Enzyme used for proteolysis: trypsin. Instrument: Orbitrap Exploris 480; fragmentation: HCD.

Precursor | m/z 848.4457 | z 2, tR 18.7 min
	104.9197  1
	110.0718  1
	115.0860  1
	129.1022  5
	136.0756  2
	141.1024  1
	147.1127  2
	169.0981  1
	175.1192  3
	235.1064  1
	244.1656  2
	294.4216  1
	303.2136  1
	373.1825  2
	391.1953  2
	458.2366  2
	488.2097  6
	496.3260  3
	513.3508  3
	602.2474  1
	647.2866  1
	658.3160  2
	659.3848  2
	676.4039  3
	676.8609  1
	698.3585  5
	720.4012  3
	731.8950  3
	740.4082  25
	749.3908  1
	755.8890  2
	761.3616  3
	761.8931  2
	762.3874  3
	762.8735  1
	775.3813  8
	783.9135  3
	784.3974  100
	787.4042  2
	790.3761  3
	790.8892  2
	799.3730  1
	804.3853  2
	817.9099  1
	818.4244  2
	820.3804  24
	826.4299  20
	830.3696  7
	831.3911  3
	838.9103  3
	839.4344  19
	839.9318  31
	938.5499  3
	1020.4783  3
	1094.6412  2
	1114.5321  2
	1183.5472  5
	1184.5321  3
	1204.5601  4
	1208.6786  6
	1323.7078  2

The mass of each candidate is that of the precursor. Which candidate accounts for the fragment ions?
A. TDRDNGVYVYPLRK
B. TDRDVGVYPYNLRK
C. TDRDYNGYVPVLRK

Option A.

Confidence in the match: almost certain
Peaks accounted for: 129.1022: y1-18; 136.0756: imm(Y); 147.1127: y1; 303.2136: y2; 373.1825: b3; 488.2097: b4; 496.3260: y4-17; 513.3508: y4; 602.2474: b5; 659.3848: y5-17; 731.8950: y12-17^2; 740.4082: y12^2; 839.4344: prec-18^2; 839.9318: prec-17^2; 938.5499: y7; 1020.4783: b9; 1094.6412: y9; 1183.5472: b10; 1208.6786: y10; 1323.7078: y11